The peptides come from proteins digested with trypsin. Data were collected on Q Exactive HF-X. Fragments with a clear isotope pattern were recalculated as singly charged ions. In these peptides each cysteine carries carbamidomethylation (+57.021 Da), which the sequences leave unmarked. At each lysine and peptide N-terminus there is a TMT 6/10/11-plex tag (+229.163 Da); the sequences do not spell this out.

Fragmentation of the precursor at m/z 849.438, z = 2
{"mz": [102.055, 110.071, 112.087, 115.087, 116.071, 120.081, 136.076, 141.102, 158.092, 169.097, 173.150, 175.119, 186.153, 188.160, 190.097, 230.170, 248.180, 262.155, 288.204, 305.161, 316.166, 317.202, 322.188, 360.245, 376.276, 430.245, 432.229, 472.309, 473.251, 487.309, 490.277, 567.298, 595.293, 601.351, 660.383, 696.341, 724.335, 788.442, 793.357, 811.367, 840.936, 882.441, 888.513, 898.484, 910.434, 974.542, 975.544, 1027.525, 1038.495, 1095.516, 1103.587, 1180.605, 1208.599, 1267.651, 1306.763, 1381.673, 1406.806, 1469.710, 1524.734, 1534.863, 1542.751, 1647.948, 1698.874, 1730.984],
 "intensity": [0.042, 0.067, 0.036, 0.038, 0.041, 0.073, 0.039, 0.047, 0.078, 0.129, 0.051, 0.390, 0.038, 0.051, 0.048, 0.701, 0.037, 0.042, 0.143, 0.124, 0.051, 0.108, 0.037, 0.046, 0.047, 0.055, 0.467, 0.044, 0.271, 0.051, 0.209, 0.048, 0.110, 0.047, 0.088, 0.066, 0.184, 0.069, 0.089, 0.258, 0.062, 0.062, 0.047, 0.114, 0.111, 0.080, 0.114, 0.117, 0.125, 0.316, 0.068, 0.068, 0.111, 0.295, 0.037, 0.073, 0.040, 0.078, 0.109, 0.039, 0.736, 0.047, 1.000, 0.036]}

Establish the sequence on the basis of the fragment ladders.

The precursor has m/z 849.438 and charge 2+, which gives a neutral mass of 1696.861 Da.

y series, C-terminal end first, starting from the mass of water plus a proton (19.018):
y1 175.119: +156.101 = R
y2 322.188: +147.069 = F
y4 490.277: +168.089 = maybe A + P; order not shown
y6 660.383: +170.106 = maybe A + V, or G + L/I; order not shown
y7 788.442: +128.059 = Q
y9 974.542: +186.100 = maybe S + V; order not shown
y10 1103.587: +129.045 = E
y12 1381.673: +278.086 = maybe D + Y, or M + M(+15.99); order not shown
MH+ - last y ion: 316.20 = S with the terminal +229.16

b series, N-terminal residue first, counted from a proton (1.007):
b1 317.202: +316.195 = S with the terminal +229.16
b2 432.229: +115.027 = D
b3 595.293: +163.064 = Y
b4 724.335: +129.042 = E
b5 811.367: +87.032 = S
b6 910.434: +99.067 = V
b7 1038.495: +128.061 = Q
b8 1095.516: +57.021 = G
b9 1208.599: +113.083 = L/I

These steps get as far as SDYESVQGL[168.089 Da]FR, leaving the gaps open. Any L could be I.

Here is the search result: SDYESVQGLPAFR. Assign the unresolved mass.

PA weighs 168.090, for the gap of 168.089.
Peptide mass: 1696.862 Da (calculated).

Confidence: secure
Fragment annotation: 175.119 [y1] | 322.188 [y2] | 490.277 [y4] | 660.383 [y6] | 788.442 [y7] | 974.542 [y9] | 1103.587 [y10] | 1381.673 [y12] | 317.202 [b1] | 432.229 [b2] | 595.293 [b3] | 724.335 [b4] | 811.367 [b5] | 910.434 [b6] | 1038.495 [b7] | 1095.516 [b8] | 1208.599 [b9] | 158.092 [y1-NH3] | 305.161 [y2-NH3] | 473.251 [y4-NH3] | 793.357 [b5-H2O] | 567.298 [a3] | 696.341 [a4] | 882.441 [a6] | 1180.605 [a9] | 141.102 [int PA-CO] | 169.097 [int PA] | 316.166 [int PAF] | 102.055 [imm(E)] | 112.087 [imm(R-NH3)] | 120.081 [imm(F)] | 136.076 [imm(Y)] | 230.170 [tag ion]